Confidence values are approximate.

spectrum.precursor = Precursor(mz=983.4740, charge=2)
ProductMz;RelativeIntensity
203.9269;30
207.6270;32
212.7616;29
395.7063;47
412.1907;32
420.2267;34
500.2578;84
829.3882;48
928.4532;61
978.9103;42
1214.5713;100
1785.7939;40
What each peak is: y4 = 500.2578; y8 = 829.3882; y9 = 928.4532; y12 = 1214.5713
Proposed peptide: IFAGEYAAQSVSGANPNNR
Reliability: 60%
Runners-up: -
Precursor neutral mass: 1964.933 Da

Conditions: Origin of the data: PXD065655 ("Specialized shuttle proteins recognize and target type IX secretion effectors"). The sample originates from Flavobacterium johnsoniae. Experimental condition: strain: CJ1827 (streptomycin-resistant derivative of ATCC 17061); material: cell lysate; medium: Casitone Yeast Extract (CYE); extract: anti-GFP co-immunoprecipitation after DSSO cross-linking. Cleavage enzyme: trypsin. The instrument used was Q Exactive Plus. The software merged each recognised isotope cluster into one peak at charge 1.